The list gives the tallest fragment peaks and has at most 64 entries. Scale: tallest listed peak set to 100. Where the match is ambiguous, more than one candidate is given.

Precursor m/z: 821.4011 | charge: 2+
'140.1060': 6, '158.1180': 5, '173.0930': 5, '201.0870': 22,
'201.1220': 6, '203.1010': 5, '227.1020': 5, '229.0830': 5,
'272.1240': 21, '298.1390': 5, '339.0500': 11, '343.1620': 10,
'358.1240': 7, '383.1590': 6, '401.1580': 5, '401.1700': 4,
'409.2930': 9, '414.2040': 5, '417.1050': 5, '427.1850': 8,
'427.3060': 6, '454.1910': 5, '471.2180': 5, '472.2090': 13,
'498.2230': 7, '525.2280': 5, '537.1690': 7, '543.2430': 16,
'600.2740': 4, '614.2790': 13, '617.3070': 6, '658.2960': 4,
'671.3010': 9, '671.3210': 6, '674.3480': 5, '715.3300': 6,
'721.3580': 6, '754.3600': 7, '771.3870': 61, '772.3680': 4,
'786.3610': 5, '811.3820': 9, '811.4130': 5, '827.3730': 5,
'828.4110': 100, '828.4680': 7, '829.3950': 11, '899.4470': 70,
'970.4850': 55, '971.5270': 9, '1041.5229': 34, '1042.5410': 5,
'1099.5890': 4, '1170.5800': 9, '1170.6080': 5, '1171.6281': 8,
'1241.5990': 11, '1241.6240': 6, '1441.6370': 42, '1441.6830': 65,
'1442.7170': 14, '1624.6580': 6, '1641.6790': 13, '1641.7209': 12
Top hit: AEAEAAAGPGPCERLLS (prob. 90%)
Mods: none
Chemical formula: C68H112N20O25S
Calculated monoisotopic mass: 1640.7828 Da
Share of listed intensity explained: 26%
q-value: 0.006
From protein: Sequestosome-1 (SQSTM1, Q13501)
Protein positions: 33-49
Residues whose order the peaks leave open: A1-E2, P9-S17
Matched peaks: 173.0930 = a2 | 201.0870 = b2 | 201.1220 = y2-H2O | 272.1240 = b3 | 343.1620 = int AEAA | 383.1590 = b4-H2O | 401.1700 = b4 | 454.1910 = b5-H2O | 472.2090 = b5 | 525.2280 = b6-H2O | 543.2430 = b6 | 614.2790 = b7 | 671.3010 = b8 | 721.3580 = y15^2+ | 1170.5800 = y12 | 1241.6240 = y13 | 1441.6830 = y15

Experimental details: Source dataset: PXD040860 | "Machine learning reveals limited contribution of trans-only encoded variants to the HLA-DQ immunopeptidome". The sample is from Homo sapiens. Experimental condition: run type: fraction series; strain: IHW09090; material: HLA-homozygous B lymphoblastoid cells; medium: RPMI with 15% fetal bovine serum and sodium pyruvate; extract: HLA-DQ-bound peptides (SPVL3 antibody affinity eluate); fraction: RP-HPLC fraction 18. The peptides were analyzed without enzymatic digestion. Source instrument: TripleTOF 5600.